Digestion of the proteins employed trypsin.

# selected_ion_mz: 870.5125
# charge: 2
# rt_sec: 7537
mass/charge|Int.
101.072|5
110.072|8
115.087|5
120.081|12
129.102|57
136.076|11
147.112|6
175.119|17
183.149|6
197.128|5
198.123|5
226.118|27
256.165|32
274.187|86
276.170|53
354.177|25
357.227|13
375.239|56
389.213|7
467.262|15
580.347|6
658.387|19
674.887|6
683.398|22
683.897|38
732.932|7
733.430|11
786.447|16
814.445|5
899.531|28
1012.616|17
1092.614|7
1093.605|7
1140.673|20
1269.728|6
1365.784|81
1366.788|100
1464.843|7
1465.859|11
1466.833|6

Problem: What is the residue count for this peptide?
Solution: 15 residues long.

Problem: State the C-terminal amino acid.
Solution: It is arginine (R).

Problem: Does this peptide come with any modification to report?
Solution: No, none to report.

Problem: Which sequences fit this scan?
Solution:
1. FKVPQQILQGLVDVR (99%)

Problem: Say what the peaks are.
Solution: 1366.788 y12 M+1, 274.187 y2, 1365.784 y12, 375.239 b3, 276.170 b2, 899.531 y8, 226.118 internal-PQ, 354.177 internal-PQQ, 683.398 y12²⁺, 1140.673 y10, 658.387 y6, 1012.616 y9, 175.119 y1, 786.447 y7, 467.262 internal-PQQI, 357.227 b3-H2O, 120.081 immonium F, 733.430 y13²⁺ M+1, 1465.859 y13 M+1, 389.213 y3, 1464.843 y13, 732.932 y13²⁺, 580.347 internal-PQQIL, 674.887 y12-NH3²⁺, 1466.833 b13, 101.072 immonium Q, 198.123 internal-PQ-CO, 197.128 internal-VP

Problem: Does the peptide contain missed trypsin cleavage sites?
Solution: Uncut after K2; total 1.

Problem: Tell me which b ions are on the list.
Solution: b2, b3 and b13.

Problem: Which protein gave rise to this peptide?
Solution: Monoacylglycerol lipase ABHD6 (Abhd6, Q8R2Y0), residues 222 to 236.